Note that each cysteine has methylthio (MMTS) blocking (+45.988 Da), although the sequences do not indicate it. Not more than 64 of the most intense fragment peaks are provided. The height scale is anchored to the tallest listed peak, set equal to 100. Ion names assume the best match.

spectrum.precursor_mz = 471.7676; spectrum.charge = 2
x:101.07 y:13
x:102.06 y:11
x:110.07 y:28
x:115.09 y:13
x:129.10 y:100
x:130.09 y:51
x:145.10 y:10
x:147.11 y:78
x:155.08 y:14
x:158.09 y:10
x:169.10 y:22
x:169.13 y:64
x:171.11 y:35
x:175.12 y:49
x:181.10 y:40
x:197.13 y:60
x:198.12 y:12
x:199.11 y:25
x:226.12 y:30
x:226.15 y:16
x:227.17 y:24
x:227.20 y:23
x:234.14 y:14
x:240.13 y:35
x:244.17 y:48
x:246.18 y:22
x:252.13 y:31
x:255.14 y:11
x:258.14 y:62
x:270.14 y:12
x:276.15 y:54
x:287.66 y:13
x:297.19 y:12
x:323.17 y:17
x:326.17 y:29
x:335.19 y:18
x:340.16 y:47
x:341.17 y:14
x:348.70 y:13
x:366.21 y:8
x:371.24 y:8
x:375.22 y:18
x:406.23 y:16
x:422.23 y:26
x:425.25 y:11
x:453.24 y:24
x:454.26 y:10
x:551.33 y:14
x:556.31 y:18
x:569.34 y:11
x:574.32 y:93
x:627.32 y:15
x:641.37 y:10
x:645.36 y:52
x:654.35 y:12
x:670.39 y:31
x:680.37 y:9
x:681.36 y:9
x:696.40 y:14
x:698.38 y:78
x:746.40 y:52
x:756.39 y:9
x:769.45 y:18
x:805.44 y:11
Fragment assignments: y1-H2O at 129.10, y1-NH3 at 130.09, y1 at 147.11, a2 at 169.13, b2 at 197.13, y2 at 234.14, internal-APA at 240.13, internal-PTA-H2O at 252.13, internal-PTA at 270.14, y6++ at 287.66, y3 at 335.19, y4 at 406.23, y9++ at 422.23, y6-H2O at 556.31, y6 at 574.32, y7 at 645.36, y8 at 746.40
Ranking:
  VPTAPAATSK	99%
Modifications: none; Calculated monoisotopic mass: 941.5182 Da; Error: +2.6 ppm; Cleavages seen: 8 of 9; Precursor neutral mass: 941.521 Da; Order taken from the database: P5-A6

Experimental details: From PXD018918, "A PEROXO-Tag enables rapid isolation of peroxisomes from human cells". The sample was obtained from Homo sapiens. Recorded for this sample: strain: HEK293T; material: whole-cell lysate; extract: none (whole-cell digest); pool: Control-PEROXO and HA-PEROXO cells combined, high pH fractionated. The proteins underwent trypsin digestion. Instrument for these spectra: Q Exactive HF-X.